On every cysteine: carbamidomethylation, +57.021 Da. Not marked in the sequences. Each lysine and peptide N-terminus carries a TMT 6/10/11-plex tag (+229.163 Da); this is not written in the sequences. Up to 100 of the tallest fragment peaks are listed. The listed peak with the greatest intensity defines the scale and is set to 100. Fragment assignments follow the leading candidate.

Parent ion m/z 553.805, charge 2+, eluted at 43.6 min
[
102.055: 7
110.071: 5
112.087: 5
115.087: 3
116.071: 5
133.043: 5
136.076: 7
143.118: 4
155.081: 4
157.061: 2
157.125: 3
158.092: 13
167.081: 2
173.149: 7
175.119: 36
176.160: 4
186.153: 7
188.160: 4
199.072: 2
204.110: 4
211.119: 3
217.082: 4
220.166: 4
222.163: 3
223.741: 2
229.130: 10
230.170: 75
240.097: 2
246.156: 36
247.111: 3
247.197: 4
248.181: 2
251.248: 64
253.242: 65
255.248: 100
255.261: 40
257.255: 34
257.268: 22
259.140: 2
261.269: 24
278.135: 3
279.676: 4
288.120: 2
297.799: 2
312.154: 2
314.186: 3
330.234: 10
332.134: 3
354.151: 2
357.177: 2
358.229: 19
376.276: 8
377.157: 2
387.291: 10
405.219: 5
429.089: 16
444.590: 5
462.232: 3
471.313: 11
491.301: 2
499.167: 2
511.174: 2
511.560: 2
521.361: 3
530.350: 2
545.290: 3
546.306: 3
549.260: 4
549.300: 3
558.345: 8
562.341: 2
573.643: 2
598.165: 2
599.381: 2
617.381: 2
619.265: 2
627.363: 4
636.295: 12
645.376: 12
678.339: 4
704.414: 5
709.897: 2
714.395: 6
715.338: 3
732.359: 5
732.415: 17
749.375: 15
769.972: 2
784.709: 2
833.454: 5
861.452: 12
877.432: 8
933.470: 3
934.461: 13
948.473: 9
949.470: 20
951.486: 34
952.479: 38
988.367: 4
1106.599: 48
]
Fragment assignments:
- immonium E, 102.055
- immonium R-NH3, 112.087
- y1-NH3, 158.092
- y1, 175.119
- y2-NH3, 229.130
- cleaved tag, 230.170
- y2, 246.156
- internal SEA, 288.120
- a1, 330.234
- b1, 358.229
- y4, 462.232
- b2, 471.313
- a3, 530.350
- p-NH3²⁺, 545.290
- y5, 549.260
- b3, 558.345
- a4, 617.381
- y6-NH3, 619.265
- b4-H2O, 627.363
- y6, 636.295
- b4, 645.376
- a5, 704.414
- b5-H2O, 714.395
- y7-NH3, 732.359
- b5, 732.415
- y7, 749.375
- a6, 833.454
- b6, 861.452
- p, 1106.599
Plausible peptides:
* QLSSSEAR, 0.99
Modified residues: only the fixed ones; Chemical formula: C42[13C]4H80N13[15N]O17; Backbone bonds with an ion: 7 of 7; Order not fixed by the main ion series: none

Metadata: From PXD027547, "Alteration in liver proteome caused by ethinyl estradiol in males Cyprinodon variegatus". Sample species: Cyprinodon variegatus. Sample details: run type: fraction series; material: liver; sex: male; TMT mix: 5 ethinyl estradiol 100 ng/L pools and 5 solvent control (DMSO) pools; time: 7 days exposure. The sample was digested using trypsin. For these measurements the instrument was LTQ Orbitrap Elite.